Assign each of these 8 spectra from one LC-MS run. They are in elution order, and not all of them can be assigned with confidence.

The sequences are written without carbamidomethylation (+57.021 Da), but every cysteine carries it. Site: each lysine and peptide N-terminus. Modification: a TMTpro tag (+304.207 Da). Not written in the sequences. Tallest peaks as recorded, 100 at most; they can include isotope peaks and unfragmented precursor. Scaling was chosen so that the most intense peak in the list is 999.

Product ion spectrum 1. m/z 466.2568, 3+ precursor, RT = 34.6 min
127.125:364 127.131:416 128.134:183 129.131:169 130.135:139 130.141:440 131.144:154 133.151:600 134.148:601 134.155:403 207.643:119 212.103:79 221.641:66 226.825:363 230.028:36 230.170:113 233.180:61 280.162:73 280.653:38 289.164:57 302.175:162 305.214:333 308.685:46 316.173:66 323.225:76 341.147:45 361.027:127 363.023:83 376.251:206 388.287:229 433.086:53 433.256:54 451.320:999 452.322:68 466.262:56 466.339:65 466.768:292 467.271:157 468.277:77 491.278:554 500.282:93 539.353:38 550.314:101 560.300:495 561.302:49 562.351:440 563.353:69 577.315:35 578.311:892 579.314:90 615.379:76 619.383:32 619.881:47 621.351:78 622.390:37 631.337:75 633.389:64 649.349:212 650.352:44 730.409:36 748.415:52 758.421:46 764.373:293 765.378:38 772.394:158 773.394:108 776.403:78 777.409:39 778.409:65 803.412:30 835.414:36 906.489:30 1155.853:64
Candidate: ADSADAE[-18.0106]K (prob. 0.90)
Mods: dehydration on E7; Cleavages seen: 7 of 7
Explained peaks: 451.320 is y1, 578.311 is b3, 134.148 is tag reporter, 133.151 is tag reporter, 491.278 is b2, 560.300 is b3-H2O, 130.141 is tag reporter, 562.351 is y2, 127.131 is tag reporter, 134.155 is tag reporter, 127.125 is tag reporter, 305.214 is tag ion, 764.373 is b5, 649.349 is b4, 376.251 is b1, 128.134 is tag reporter, 129.131 is tag reporter, 131.144 is tag reporter, 130.135 is tag reporter, 550.314 is a3, 579.314 is b3 13C, 621.351 is a4, 615.379 is y3-H2O, 631.337 is b4-H2O, 563.353 is y2 13C, 452.322 is y1 13C, 633.389 is y3, 748.415 is y4, 561.302 is b3-H2O 13C, 308.685 is y3-NH3²⁺, 650.352 is b4 13C, 765.378 is b5 13C, 730.409 is y4-H2O, 835.414 is b6, 906.489 is y6

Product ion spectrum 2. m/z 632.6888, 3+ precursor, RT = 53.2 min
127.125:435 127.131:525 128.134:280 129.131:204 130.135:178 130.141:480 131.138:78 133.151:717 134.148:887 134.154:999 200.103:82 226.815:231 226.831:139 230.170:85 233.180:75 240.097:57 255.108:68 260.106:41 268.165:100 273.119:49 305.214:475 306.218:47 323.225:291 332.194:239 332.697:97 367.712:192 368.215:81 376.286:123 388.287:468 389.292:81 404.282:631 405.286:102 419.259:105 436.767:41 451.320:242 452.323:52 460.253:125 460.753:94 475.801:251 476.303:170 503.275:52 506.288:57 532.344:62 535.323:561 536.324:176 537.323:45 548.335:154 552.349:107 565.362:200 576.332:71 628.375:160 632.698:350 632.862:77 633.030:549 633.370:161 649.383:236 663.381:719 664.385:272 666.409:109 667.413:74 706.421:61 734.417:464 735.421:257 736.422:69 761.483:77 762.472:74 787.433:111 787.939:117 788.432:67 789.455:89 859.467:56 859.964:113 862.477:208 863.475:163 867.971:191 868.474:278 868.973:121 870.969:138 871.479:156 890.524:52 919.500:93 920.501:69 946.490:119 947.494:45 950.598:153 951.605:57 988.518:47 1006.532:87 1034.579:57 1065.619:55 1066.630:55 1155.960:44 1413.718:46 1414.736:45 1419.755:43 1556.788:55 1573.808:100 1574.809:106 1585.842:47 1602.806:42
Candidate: no reliable match

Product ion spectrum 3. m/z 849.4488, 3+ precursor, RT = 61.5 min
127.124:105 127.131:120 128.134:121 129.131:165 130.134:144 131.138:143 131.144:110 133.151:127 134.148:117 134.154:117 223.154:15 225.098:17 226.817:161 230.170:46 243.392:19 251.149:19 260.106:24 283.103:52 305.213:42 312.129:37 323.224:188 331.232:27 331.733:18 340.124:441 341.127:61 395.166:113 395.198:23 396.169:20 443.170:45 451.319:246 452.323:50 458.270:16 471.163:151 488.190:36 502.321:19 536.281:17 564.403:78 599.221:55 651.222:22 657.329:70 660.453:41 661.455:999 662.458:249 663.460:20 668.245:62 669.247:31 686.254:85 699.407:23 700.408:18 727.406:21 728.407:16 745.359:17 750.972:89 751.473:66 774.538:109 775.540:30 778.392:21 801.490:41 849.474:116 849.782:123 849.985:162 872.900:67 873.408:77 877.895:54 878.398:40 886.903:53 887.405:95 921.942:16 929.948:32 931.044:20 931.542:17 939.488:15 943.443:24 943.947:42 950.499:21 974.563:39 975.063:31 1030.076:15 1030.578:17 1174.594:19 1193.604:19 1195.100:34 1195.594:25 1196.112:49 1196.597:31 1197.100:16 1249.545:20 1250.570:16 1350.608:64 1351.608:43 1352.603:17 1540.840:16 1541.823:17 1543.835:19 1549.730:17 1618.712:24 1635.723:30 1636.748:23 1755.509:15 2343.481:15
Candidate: QGGGGMQ[-17.0265]SMQTPTSHLPIK (prob. 0.10); else QGGGGMQSMQ[-17.0265]TPTSHLPIK (prob. 0.10); else Q[-17.0265]GGGGMQSMQTPTSHLPIK (prob. 0.10)
Explained peaks (first sequence): 661.455 is y3, 662.458 is y3 13C, 451.319 is y1, 129.131 is tag reporter, 130.134 is tag reporter, 131.138 is tag reporter, 133.151 is tag reporter, 128.134 is tag reporter, 127.131 is tag reporter, 134.148 is tag reporter, 134.154 is tag reporter, 131.144 is tag reporter, 774.538 is y4, 127.124 is tag reporter, 887.405 is b15²⁺ 13C, 564.403 is y2, 1350.608 is b11, 877.895 is b15-H2O²⁺, 886.903 is b15²⁺, 452.323 is y1 13C, 1351.608 is b11 13C, 943.947 is b16²⁺ 13C, 305.213 is tag ion, 878.398 is b15-H2O²⁺ 13C, 775.540 is y4 13C, 331.232 is y3²⁺, 943.443 is b16²⁺, 1618.712 is b14-NH3, 663.460 is y3 13C2, 331.733 is y3²⁺ 13C, 536.281 is internal PTSHL, 1352.603 is b11 13C2

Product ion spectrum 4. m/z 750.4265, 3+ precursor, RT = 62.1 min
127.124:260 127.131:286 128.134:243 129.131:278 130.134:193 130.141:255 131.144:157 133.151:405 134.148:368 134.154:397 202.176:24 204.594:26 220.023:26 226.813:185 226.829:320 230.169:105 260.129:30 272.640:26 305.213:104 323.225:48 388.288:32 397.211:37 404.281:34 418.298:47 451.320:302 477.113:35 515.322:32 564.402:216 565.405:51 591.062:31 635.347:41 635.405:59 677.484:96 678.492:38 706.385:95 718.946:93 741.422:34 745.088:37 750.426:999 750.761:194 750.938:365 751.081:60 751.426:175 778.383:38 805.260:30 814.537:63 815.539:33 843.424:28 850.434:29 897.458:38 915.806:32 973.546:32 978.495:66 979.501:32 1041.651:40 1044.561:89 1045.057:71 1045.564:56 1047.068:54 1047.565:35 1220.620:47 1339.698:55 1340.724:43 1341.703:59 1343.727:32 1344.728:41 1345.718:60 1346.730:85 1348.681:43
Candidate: MQAASGQLQ[+0.9840]QSHLLK (prob. 0.75); else MQAASGQLQQSHLLK at M+1 (prob. 0.20)
Explained peaks (first sequence): 133.151 is tag reporter, 134.154 is tag reporter, 134.148 is tag reporter, 451.320 is y1, 127.131 is tag reporter, 129.131 is tag reporter, 127.124 is tag reporter, 130.141 is tag reporter, 128.134 is tag reporter, 564.402 is y2, 130.134 is tag reporter, 131.144 is tag reporter, 305.213 is tag ion, 677.484 is y3, 706.385 is b4, 978.495 is b7, 814.537 is y4, 565.405 is y2 13C, 1220.620 is b9, 1348.681 is b10, 635.347 is b3, 678.492 is y3 13C, 778.383 is b12-NH3²⁺, 815.539 is y4 13C, 515.322 is y6²⁺, 979.501 is b7 13C, 850.434 is b6, 843.424 is b13²⁺

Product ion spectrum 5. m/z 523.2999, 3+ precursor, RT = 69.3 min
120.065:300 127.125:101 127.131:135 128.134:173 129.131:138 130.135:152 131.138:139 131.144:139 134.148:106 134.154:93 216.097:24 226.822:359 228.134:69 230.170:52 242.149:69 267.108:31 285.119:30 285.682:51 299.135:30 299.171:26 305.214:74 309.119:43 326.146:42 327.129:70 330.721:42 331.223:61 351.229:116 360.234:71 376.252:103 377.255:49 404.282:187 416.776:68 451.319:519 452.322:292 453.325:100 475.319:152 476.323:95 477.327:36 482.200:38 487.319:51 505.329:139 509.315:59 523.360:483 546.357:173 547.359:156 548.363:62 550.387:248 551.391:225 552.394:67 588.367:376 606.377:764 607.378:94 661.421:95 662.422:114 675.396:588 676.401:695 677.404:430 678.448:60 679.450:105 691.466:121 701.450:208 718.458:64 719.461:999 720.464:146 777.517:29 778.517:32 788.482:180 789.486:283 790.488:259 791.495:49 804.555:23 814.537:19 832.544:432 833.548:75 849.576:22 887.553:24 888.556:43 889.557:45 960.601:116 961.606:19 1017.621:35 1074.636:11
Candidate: VTTIIQGGTSSVT (prob. 0.99)
Mods: only the fixed ones; Cleavages seen: 9 of 12
Explained peaks: 719.461 is b4, 606.377 is b3, 832.544 is b5, 588.367 is b3-H2O, 120.065 is y1, 701.450 is b4-H2O, 404.282 is b1, 128.134 is tag reporter, 130.135 is tag reporter, 720.464 is b4 13C, 131.138 is tag reporter, 131.144 is tag reporter, 505.329 is b2, 129.131 is tag reporter, 127.131 is tag reporter, 691.466 is a4, 960.601 is b6, 134.148 is tag reporter, 127.125 is tag reporter, 607.378 is b3 13C, 134.154 is tag reporter, 833.548 is b5 13C, 305.214 is tag ion, 242.149 is internal IQ, 487.319 is b2-H2O, 1017.621 is b7, 299.171 is internal IQG, 216.097 is internal GGT, 804.555 is a5, 814.537 is b5-H2O, 961.606 is b6 13C, 1074.636 is b8

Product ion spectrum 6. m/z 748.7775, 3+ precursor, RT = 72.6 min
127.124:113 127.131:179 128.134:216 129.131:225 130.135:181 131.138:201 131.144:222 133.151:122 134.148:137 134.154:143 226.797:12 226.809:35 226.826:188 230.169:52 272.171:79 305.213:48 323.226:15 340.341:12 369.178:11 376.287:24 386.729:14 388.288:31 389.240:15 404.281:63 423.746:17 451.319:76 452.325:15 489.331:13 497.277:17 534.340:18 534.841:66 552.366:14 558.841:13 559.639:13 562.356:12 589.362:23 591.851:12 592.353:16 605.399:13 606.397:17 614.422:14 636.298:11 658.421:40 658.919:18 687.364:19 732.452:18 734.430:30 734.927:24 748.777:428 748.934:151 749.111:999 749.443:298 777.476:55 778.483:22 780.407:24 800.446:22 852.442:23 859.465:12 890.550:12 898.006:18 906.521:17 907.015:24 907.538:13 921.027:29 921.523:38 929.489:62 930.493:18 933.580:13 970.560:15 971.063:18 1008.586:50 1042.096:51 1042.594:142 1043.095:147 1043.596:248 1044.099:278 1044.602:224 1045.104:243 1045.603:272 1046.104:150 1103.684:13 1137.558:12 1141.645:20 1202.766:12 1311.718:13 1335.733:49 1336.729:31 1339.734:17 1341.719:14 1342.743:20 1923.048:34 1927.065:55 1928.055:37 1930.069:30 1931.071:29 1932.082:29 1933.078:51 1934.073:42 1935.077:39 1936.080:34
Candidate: VGD[-18.0106]EIEIVGIRPTQK (prob. 0.55); else VGDE[-18.0106]IEIVGIRPTQK (prob. 0.30)
Protein's organism: Bdellovibrio bacteriovorus
Explained peaks (first sequence): 749.111 is precursor³⁺ 13C, 748.777 is precursor³⁺, 749.443 is precursor³⁺ 13C2, 129.131 is tag reporter, 131.144 is tag reporter, 128.134 is tag reporter, 131.138 is tag reporter, 130.135 is tag reporter, 127.131 is tag reporter, 134.154 is tag reporter, 134.148 is tag reporter, 133.151 is tag reporter, 127.124 is tag reporter, 451.319 is y1, 404.281 is b1, 929.489 is b6, 777.476 is y4, 305.213 is tag ion, 658.421 is y9²⁺, 921.523 is y14²⁺ 13C, 734.430 is b11²⁺, 921.027 is y14²⁺, 376.287 is a1, 734.927 is b11²⁺ 13C, 800.446 is b5, 778.483 is y4 13C, 1141.645 is b8, 687.364 is b4, 930.493 is b6 13C, 658.919 is y9²⁺ 13C, 452.325 is y1 13C, 389.240 is y4²⁺, 933.580 is y5, 1103.684 is y7, 562.356 is y2-NH3

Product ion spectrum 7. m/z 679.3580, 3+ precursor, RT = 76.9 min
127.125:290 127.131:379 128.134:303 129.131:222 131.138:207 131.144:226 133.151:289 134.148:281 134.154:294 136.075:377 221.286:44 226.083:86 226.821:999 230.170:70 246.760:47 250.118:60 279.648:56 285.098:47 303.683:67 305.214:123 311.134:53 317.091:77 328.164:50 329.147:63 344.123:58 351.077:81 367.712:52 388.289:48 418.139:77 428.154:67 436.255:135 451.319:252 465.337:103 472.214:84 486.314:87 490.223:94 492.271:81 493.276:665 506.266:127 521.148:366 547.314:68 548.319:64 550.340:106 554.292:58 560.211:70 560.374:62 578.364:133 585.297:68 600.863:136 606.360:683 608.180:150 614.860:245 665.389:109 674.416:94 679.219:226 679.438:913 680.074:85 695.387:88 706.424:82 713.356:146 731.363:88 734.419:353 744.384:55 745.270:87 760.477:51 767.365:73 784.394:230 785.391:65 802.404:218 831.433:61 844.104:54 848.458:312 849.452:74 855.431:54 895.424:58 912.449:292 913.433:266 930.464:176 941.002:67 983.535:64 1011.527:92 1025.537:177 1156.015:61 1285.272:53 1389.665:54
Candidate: no reliable match

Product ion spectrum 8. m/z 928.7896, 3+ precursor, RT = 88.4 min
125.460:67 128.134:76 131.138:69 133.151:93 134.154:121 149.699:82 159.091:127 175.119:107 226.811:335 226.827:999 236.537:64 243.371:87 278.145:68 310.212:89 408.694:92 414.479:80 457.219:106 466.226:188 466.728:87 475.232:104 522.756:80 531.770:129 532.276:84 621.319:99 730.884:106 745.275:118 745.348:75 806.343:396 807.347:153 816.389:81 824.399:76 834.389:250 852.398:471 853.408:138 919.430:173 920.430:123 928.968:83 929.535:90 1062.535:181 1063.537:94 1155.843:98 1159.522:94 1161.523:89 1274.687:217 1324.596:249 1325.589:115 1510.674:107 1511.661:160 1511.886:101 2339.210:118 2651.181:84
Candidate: SNN[+0.9840]GSSPLVLWYNQLGMNDVDR (prob. 0.75); else SN[+0.9840]NGSSPLVLWYNQLGMNDVDR (prob. 0.10)
Explained peaks (first sequence): 852.398 is b6, 806.343 is y7, 834.389 is b6-H2O, 1324.596 is y11, 1274.687 is b10, 1062.535 is b8, 919.430 is y8, 807.347 is y7 13C, 853.408 is b6 13C, 159.091 is imm. W, 920.430 is y8 13C, 134.154 is tag reporter, 1325.589 is y11 13C, 1510.674 is y12, 175.119 is y1, 621.319 is b3, 1063.537 is b8 13C, 133.151 is tag reporter, 1161.523 is y10, 310.212 is internal PLV, 128.134 is tag reporter, 824.399 is a6, 131.138 is tag reporter

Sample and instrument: The sample was digested using trypsin. Data were collected on Orbitrap Fusion Lumos.